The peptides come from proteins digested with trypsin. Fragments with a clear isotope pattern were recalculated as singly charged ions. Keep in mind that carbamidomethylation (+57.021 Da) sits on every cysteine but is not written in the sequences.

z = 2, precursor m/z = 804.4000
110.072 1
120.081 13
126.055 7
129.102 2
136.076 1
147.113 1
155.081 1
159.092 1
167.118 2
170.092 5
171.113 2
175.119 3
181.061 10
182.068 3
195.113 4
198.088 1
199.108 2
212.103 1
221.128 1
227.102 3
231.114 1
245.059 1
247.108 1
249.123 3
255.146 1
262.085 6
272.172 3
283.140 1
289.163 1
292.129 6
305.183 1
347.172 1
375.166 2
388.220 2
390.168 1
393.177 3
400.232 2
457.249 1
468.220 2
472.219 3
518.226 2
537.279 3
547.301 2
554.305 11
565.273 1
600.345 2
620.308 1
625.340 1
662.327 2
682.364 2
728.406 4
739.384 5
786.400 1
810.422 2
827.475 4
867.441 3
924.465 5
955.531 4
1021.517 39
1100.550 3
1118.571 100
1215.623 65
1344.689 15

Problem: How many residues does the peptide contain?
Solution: Length: 19 residues.

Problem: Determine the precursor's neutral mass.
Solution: Computed: 1606.785 Da. Method: (m/z − 1.00728) × 2.

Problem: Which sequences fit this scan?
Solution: SGFTPPPGGAGGAPPAGGR
Probability correct: 99%
Not ruled out: none in contention

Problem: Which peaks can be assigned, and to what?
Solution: 1118.571 [y14] | 1215.623 [y15] | 1021.517 [y13] | 120.081 [imm F] | 554.305 [y6] | 292.129 [b3] | 739.384 [y9] | 924.465 [y12] | 195.113 [PP internal] | 393.177 [b4] | 175.119 [y1] | 249.123 [FT internal] | 867.441 [y11] | 472.219 [b5-H2O] | 537.279 [y6-NH3] | 375.166 [b4-H2O] | 199.108 [TP internal] | 167.118 [PP-CO internal] | 810.422 [y10] | 171.113 [TP-CO internal] | 682.364 [y8] | 283.140 [PGGA internal] | 155.081 [PG internal] | 625.340 [y7] | 212.103 [PGG internal] | 457.249 [y5] | 231.114 [FT-H2O internal] | 289.163 [y3] | 221.128 [FT-CO internal]

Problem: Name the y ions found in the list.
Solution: y1, y3, y5, y6, y7, y8, y9, y10, y11, y12, y13, y14 and y15.